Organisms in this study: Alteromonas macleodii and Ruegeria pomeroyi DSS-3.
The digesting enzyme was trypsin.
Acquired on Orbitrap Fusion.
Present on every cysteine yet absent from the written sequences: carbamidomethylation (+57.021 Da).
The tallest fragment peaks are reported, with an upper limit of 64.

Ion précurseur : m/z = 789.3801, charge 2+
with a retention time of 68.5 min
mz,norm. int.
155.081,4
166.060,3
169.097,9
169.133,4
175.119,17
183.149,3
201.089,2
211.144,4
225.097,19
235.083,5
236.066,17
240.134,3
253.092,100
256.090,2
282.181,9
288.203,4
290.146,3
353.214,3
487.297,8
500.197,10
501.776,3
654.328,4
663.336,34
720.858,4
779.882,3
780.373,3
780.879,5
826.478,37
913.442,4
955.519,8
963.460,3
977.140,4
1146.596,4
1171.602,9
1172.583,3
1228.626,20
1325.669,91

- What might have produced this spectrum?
  DHPGSEEPLEQAIR
Conf.: 0.99

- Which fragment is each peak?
  155.081	PG internal
175.119	y1
183.149	PL-CO internal
211.144	PL internal
225.097	a2
235.083	b2-H2O
253.092	b2
288.203	y2
487.297	y4
500.197	PGSEE internal
654.328	y12-H2O++
663.336	y12++
780.373	p-H2O++
780.879	p-H2O++ isotope
826.478	y7
955.519	y8
1171.602	y10
1228.626	y11
1325.669	y12

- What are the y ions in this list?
  y1, y2, y4, y7, y8, y10, y11 and y12.